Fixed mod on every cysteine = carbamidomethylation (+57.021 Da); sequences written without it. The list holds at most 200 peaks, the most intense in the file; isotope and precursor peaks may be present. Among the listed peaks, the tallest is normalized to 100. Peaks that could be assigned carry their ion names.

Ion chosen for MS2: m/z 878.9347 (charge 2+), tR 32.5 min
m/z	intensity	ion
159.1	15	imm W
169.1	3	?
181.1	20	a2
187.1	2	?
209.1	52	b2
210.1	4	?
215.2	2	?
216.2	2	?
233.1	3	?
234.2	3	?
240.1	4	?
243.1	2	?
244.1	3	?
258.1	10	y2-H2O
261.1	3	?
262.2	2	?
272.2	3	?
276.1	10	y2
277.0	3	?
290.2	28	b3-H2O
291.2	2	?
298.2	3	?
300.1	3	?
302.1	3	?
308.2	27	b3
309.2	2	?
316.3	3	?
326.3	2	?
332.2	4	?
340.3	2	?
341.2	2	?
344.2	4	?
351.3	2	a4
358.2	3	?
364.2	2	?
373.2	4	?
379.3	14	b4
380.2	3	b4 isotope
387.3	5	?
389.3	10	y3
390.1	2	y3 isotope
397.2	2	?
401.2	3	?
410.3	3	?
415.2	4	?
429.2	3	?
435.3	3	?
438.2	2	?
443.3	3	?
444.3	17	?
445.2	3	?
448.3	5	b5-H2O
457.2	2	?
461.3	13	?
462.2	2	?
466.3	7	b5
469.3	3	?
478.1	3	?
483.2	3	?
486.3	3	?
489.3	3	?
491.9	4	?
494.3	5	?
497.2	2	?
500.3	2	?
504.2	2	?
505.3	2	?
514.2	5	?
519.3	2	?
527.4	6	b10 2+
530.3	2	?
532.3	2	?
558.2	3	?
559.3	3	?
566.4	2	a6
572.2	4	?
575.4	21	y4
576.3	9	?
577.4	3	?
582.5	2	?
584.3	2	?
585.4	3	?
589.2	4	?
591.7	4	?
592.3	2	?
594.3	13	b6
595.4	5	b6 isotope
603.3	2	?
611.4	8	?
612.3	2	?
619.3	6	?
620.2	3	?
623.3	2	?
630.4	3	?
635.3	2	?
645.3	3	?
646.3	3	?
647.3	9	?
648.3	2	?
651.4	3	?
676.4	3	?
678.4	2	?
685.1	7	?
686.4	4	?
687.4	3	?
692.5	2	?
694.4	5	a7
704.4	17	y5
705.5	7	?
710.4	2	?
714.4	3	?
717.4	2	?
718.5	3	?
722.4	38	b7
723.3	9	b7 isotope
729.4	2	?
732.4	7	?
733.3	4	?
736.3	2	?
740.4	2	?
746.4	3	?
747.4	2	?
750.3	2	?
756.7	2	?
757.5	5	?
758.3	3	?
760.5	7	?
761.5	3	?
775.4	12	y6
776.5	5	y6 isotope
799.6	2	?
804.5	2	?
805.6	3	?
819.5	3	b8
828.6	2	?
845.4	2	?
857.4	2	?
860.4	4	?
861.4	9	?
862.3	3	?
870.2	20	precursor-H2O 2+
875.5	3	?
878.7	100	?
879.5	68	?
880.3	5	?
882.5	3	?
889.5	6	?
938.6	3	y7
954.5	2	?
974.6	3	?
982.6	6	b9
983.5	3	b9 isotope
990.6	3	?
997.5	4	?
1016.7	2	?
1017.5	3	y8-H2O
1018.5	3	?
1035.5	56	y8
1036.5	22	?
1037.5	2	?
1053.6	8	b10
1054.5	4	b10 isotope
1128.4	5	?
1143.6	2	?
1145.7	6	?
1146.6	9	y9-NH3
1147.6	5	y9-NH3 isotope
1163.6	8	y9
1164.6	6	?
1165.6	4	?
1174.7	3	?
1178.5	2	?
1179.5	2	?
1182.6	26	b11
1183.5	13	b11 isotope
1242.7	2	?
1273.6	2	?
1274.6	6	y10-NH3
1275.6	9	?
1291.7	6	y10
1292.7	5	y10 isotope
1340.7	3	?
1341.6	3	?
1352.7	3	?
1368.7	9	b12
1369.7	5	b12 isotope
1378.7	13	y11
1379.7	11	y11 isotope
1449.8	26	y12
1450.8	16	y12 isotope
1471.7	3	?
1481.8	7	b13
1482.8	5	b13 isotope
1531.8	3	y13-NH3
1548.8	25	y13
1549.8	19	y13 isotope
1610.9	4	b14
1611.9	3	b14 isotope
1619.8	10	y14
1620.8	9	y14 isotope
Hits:
- HAVASQQPYAEWLEK: near certain
PTMs: none
Mass error: -1.8 ppm
Backbone bonds with an ion: 14 of 14
Order not fixed by the main ion series: none

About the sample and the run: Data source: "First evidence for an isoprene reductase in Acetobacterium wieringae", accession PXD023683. Conditions of this sample: organism: enrichment culture (Acetobacterium wieringae and Comamonas sp.); material: cells; medium: H2/bicarbonate minimal medium; treatment: isoprene; time: 10 days. The sample was digested using trypsin. Acquisition details: instrument Orbitrap Fusion Lumos, fragmentation HCD. MS2 resolution: low (0.5 m/z tolerance).